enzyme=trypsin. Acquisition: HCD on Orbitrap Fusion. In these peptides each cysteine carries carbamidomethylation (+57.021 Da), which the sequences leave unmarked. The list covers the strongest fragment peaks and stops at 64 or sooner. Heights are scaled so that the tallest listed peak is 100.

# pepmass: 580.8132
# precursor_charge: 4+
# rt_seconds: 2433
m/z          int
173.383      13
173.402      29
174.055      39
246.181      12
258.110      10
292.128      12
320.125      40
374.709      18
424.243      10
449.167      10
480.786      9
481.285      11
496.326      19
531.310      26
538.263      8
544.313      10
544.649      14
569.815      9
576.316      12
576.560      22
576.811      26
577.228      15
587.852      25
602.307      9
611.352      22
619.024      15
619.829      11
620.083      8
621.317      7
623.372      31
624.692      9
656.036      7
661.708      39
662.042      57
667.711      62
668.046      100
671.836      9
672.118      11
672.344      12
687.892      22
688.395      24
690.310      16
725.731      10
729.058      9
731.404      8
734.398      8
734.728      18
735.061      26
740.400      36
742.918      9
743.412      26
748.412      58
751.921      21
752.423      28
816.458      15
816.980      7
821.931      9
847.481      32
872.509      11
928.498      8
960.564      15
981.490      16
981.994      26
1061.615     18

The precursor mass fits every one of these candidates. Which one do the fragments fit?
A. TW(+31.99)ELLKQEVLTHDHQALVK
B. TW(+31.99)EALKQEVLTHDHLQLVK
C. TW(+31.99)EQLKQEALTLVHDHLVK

Chosen: C (TW(+31.99)EQLKQEALTLVHDHLVK). The b and y ion matches total 7 for A, 7 for B and 25 for C.

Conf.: strong
Interpreted peaks:
668.046	y17+++ M+1
667.711	y17+++
748.412	y6+
320.125	b2+
740.400	y18+++
847.481	y7+
623.372	y11++
752.423	y13++ M+1
531.310	y9++
743.412	y13-NH3++
981.994	b16++ M+1
576.811	prec-NH3++++ M+1
587.852	y10++
688.395	y12++ M+1
687.892	y12++
611.352	y5+
576.560	prec-NH3++++
751.921	y13++
496.326	y4+
1061.615	y9+
374.709	y6++
981.490	b16++
690.310	b5+
960.564	y8+
577.228	b4+
544.649	y14+++ M+1
576.316	prec-H2O++++
246.181	y2+
672.344	b11-H2O++ M+1
292.128	a2+
872.509	y15++
544.313	y14+++
424.243	y7++
449.167	b3+
258.110	int. EQ
624.692	y16+++
671.836	b11-H2O++
742.918	y13-H2O++
480.786	y8++
621.317	b10-H2O++